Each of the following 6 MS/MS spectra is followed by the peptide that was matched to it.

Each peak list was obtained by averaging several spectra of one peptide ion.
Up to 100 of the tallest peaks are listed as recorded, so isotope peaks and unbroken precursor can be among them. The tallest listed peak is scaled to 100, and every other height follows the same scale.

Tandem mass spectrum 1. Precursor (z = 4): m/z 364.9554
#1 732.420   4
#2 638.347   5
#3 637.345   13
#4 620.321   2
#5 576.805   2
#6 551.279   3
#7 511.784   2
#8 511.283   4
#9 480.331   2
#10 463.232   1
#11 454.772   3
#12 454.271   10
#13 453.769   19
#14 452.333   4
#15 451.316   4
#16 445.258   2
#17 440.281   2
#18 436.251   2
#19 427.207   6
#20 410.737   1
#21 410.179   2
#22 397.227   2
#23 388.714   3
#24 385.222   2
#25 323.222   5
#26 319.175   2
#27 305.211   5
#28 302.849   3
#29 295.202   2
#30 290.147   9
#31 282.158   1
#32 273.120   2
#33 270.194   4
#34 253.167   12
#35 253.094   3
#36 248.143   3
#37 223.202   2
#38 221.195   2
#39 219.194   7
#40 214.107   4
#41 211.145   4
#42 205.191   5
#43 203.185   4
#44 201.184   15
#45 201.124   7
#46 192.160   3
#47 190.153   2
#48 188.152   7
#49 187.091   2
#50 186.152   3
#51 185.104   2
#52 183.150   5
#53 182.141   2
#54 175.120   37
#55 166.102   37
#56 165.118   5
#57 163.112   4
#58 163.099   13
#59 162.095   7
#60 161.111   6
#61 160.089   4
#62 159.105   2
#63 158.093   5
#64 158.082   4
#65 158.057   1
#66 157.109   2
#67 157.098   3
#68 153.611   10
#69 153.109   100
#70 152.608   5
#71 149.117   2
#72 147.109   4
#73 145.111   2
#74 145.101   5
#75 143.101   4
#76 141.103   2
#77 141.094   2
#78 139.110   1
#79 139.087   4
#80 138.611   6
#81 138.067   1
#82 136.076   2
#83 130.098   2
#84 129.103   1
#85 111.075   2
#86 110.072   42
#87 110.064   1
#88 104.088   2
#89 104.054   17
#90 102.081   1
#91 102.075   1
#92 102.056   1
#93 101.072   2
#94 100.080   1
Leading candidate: (itraq8)-MN(deam)IRPLHDR
Match confidence: near certain, 99%
Residues the ladder does not order: P5-L6
Assignments: immonium M 104.054; immonium H 110.072; immonium H 13C 111.075; y1-H2O 157.109; y1-NH3 158.093; y1 175.120; y3++ 214.107; y2-NH3 273.120; y2 290.147; y7+++ 302.849; cleaved tag 305.211; y5++ 319.175; int. N(deam)IR 385.222; y6-NH3++ 388.714; y6++ 397.227; y3-NH3 410.179; b4++ 410.737; y3 427.207; b1 436.251; y7-NH3++ 445.258; y7++ 453.769; y7++ 13C 454.271; y7++ 13C2 454.772; int. PLHD 463.232; int. IRPL 480.331; y8++ 511.283; y8++ 13C 511.784; b2 551.279; y5-NH3 620.321; y5 637.345; y5 13C 638.347

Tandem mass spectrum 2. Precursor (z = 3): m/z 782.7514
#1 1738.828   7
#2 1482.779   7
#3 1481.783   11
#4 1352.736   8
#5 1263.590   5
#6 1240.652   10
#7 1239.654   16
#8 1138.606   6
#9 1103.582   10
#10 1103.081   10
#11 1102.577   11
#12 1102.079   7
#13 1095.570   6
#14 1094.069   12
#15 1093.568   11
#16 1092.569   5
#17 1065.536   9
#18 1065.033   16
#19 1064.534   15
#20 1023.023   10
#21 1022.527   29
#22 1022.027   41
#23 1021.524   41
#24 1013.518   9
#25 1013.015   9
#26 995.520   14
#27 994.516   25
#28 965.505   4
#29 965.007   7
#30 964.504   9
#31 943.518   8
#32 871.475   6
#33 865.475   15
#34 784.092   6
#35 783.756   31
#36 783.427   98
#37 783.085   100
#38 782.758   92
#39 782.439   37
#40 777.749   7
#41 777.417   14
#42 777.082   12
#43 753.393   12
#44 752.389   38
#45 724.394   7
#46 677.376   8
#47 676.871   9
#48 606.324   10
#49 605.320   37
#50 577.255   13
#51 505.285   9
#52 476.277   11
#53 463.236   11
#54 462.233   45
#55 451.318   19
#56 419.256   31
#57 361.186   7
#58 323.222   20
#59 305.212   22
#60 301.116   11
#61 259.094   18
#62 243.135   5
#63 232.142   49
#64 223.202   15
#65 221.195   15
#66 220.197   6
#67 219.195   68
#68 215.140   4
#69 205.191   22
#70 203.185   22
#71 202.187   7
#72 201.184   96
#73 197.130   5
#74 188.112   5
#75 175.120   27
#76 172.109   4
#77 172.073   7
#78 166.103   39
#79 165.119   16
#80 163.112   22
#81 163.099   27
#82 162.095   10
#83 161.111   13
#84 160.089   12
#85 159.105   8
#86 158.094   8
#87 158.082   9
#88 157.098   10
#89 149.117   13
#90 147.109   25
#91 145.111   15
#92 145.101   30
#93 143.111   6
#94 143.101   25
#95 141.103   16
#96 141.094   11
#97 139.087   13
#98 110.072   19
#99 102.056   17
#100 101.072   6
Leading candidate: (itraq8)-NGEFIEITEK(itraq8)DTEGR
Match confidence: near certain, 99%
Residues the ladder does not order: none
Assignments: immonium E 102.056; y1-NH3 158.094; y1 175.120; y2 232.142; cleaved tag 305.212; y3 361.186; b1 419.256; y4 462.233; y4 13C 463.236; b2 476.277; y6++ 505.285; y5 577.255; b3 605.320; b3 13C 606.324; y9++ 676.871; int. EK(itraq8)D 677.376; a4 724.394; b4 752.389; b4 13C 753.393; precursor-NH3+++ 777.082; precursor-NH3+++ 13C 777.417; precursor-NH3+++ 13C2 777.749; precursor+++ 782.758; precursor+++ 13C 783.085; precursor+++ 13C2 783.427; precursor+++ 13C3 783.756; b5 865.475; y12++ 871.475; y14++ 964.504; y14++ 13C 965.007; y14++ 13C2 965.505; b6 994.516; b6 13C 995.520; y7 1138.606; y8 1239.654; y8 13C 1240.652; y9 1352.736; y10 1481.783; y10 13C 1482.779

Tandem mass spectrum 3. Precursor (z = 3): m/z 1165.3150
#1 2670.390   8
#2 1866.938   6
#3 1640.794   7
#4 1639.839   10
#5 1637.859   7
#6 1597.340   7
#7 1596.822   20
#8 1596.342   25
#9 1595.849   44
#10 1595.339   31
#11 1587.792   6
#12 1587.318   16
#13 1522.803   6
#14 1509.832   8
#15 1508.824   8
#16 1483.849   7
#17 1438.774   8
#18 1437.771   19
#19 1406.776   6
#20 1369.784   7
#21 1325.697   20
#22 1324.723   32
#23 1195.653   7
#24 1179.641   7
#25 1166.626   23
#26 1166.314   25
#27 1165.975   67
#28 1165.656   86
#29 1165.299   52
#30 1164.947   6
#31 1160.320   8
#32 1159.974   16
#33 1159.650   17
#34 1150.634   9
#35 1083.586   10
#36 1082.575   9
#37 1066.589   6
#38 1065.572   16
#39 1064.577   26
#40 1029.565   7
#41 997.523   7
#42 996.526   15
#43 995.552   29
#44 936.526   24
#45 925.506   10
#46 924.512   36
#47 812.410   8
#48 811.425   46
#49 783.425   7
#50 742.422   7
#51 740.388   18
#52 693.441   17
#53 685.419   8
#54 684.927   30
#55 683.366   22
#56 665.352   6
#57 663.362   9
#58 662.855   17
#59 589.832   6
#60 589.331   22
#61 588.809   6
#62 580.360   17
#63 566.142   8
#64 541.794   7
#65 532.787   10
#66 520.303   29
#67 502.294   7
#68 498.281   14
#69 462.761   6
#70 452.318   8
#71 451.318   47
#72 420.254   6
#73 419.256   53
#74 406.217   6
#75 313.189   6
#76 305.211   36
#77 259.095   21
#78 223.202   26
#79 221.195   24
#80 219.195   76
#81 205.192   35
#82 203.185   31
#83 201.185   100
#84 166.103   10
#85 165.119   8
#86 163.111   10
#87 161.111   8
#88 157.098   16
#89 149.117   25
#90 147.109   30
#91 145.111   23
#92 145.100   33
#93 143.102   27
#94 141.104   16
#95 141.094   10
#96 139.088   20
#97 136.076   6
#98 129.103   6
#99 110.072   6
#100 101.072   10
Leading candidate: (itraq8)-NTYGALASLELAQQFVDK(itraq8)NELEK(itraq8)
Match confidence: near certain, 99%
Residues the ladder does not order: Q13-V16, N19-E20
Assignments: immonium Q 101.072; immonium Y 136.076; cleaved tag 305.211; int. LAQ 313.189; b1 419.256; b1 13C 420.254; y1 451.318; y1 13C 452.318; b2-H2O 502.294; b2 520.303; y2 580.360; b3-H2O 665.352; b3 683.366; y6++ 684.927; y6++ 13C 685.419; y3 693.441; b4 740.388; y7++ 742.422; a5 783.425; b5 811.425; b6 924.512; b6 13C 925.506; y5 936.526; b7 995.552; b8-H2O 1064.577; b8-H2O 13C 1065.572; b8-H2O 13C2 1066.589; b8 1082.575; b8 13C 1083.586; precursor-NH3+++ 1159.650; precursor-NH3+++ 13C 1159.974; precursor-NH3+++ 13C2 1160.320; precursor+++ 1165.299; b9 1195.653; b10 1324.723; b11 1437.771; b11 13C 1438.774; y7 1483.849; b12 1508.824; b12 13C 1509.832

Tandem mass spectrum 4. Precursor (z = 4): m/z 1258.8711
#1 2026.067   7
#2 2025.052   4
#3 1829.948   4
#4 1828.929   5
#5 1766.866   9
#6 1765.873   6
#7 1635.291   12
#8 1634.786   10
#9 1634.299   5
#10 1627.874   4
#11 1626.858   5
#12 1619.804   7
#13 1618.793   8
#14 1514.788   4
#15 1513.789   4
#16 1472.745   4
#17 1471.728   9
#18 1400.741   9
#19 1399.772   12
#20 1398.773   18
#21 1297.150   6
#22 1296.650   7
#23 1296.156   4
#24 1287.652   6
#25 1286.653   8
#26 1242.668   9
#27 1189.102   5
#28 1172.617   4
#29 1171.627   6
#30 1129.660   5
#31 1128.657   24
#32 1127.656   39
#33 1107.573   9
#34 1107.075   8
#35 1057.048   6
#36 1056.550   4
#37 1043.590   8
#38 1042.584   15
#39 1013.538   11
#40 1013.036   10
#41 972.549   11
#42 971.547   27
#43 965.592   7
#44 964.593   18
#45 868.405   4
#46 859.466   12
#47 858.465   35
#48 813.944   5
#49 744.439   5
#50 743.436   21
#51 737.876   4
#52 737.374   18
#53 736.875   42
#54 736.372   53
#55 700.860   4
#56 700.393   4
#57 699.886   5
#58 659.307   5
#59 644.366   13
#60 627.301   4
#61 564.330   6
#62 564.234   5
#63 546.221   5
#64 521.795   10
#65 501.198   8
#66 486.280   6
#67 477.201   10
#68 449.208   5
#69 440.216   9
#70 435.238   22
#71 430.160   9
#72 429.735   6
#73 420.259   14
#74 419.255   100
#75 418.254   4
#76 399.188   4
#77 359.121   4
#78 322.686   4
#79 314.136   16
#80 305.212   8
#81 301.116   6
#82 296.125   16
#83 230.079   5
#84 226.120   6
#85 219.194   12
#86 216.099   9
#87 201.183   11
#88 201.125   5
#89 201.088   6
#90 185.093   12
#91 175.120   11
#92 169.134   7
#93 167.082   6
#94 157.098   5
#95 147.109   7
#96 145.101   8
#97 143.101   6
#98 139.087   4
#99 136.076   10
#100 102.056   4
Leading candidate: (itraq8)-NPQVDIAEDNAFFPSEYSLSQYTSPVSDLDGVDYPK(itraq8)PYR
Match confidence: near certain, 99%
Residues the ladder does not order: P2-Q3, N10-A11, P14-L19, S20-Y22, P25-V26, S27-D28, G31-V32, P35-K36, P37-Y38
Assignments: immonium E 102.056; immonium Y 136.076; int. GV 157.098; int. PS-H2O 167.082; y1 175.120; int. PS 185.093; int. AE 201.088; int. SL 201.125; int. SQ 216.099; int. PQ 226.120; int. DN 230.079; int. PSE-H2O 296.125; int. DNA 301.116; cleaved tag 305.212; int. PSE 314.136; int. EDN 359.121; int. PVSD 399.188; b1 419.255; b1 13C 420.259; int. AEDN 430.160; y3 435.238; int. PQVD 440.216; int. YTSP 449.208; int. PSEY 477.201; int. PSEYS 564.234; y6++ 564.330; int. PVSDLD 627.301; b3 644.366; y9++ 699.886; y9++ 13C 700.393; b4 743.436; b4 13C 744.439; y11++ 813.944; b5 858.465; b5 13C 859.466; y5 964.593; y5 13C 965.592; b6 971.547; b6 13C 972.549; y15++ 1013.036; y15++ 13C 1013.538; b7 1042.584; b7 13C 1043.590; y16++ 1056.550; y16++ 13C 1057.048; y17++ 1107.075; y17++ 13C 1107.573; y6 1127.656; y6 13C 1128.657; y6 13C2 1129.660; b8 1171.627; b8 13C 1172.617; y7 1242.668; b9 1286.653; b9 13C 1287.652; y20++ 1296.156; y20++ 13C 1296.650; y20++ 13C2 1297.150; y9 1398.773; y9 13C 1399.772; b11 1471.728; b11 13C 1472.745; y10 1513.789; y10 13C 1514.788; b12 1618.793; b12 13C 1619.804; y11 1626.858; y11 13C 1627.874; y26++ 1634.299; y26++ 13C 1634.786; y26++ 13C2 1635.291; b13 1765.873; b13 13C 1766.866; y13 1828.929; y13 13C 1829.948; y15 2025.052; y15 13C 2026.067

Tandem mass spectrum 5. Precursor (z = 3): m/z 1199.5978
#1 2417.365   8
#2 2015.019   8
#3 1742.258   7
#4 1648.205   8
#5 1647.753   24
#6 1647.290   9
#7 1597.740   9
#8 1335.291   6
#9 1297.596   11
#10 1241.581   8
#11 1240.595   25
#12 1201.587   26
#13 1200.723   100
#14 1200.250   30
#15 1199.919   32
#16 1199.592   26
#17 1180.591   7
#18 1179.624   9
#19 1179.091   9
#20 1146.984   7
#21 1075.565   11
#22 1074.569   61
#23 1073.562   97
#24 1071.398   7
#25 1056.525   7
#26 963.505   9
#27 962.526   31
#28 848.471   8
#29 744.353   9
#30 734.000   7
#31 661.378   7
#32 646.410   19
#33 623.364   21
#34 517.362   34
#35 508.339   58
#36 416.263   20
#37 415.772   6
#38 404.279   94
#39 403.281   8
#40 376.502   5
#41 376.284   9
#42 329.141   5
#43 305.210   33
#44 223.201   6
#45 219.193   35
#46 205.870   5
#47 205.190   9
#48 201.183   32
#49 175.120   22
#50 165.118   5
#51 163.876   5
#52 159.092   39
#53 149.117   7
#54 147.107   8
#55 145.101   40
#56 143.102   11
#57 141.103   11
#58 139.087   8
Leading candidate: (itraq8)-VIENSDYN(deam)GWVGC(cam)EYK(itraq8)PQTTTEAGLR
Match confidence: very likely, 90%
Residues the ladder does not order: N4-D6, Y7-N8, W10-V11, G12-K16, P17-Q18, T19-E22, A23-L25
Assignments: immonium W 159.092; y1 175.120; cleaved tag 305.210; a1 376.284; b1 404.279; y4 416.263; b2 517.362; b3 646.410; y8 848.471; b6 962.526; y10-NH3 1056.525; y10 1073.562; y10 13C 1074.569; y10 13C2 1075.565; y18++ 1179.091; precursor+++ 1199.592; precursor+++ 13C 1199.919; precursor+++ 13C2 1200.250; b8 1240.595; b8 13C 1241.581; b9 1297.596; y15 2015.019

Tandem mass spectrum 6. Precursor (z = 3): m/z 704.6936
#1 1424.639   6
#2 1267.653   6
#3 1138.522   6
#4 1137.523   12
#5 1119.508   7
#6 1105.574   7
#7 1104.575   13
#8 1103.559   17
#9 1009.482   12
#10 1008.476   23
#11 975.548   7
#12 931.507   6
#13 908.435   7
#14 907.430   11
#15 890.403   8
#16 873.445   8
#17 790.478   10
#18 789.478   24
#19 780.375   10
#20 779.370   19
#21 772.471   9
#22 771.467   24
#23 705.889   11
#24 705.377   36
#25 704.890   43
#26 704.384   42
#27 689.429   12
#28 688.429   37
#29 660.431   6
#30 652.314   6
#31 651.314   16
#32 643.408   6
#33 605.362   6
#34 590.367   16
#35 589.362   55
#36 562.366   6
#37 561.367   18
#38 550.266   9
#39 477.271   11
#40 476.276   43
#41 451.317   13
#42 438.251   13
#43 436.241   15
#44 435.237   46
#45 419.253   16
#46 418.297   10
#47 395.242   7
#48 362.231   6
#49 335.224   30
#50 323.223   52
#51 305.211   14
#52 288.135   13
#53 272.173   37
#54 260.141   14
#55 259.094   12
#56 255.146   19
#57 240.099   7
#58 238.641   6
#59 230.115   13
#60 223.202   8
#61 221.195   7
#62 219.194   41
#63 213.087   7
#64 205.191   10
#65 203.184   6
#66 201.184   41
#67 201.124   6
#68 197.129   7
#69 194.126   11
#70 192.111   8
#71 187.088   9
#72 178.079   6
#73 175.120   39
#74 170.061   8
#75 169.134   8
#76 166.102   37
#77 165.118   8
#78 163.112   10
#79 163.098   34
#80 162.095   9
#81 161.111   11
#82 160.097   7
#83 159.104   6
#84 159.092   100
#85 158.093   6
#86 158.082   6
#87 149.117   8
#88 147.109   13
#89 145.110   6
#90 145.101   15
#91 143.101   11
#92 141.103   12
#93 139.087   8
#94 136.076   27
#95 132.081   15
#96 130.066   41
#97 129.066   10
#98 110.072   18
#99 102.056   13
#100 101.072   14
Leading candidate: (itraq8)-NGLVTWETQQTDYPR
Match confidence: near certain, 99%
Residues the ladder does not order: none
Assignments: immonium Q 101.072; immonium E 102.056; immonium Y 136.076; y1-NH3 158.093; immonium W 159.092; immonium W 13C 160.097; y1 175.120; int. VT 201.124; int. TQ 230.115; y2-NH3 255.146; int. TW-CO 260.141; y2 272.173; int. TW 288.135; cleaved tag 305.211; b1 419.253; y3 435.237; y3 13C 436.241; b2 476.276; b2 13C 477.271; y4 550.266; a3 561.367; a3 13C 562.366; b3 589.362; b3 13C 590.367; y5 651.314; y5 13C 652.314; a4 660.431; b4 688.429; b4 13C 689.429; b5-H2O 771.467; b5-H2O 13C 772.471; y6 779.370; y6 13C 780.375; b5 789.478; b5 13C 790.478; y7-NH3 890.403; y7 907.430; y7 13C 908.435; b6 975.548; y8 1008.476; y8 13C 1009.482; y9-H2O 1119.508; y9 1137.523; y9 13C 1138.522; y11 1424.639

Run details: Sample: Escherichia coli. Acquired with HCD fragmentation.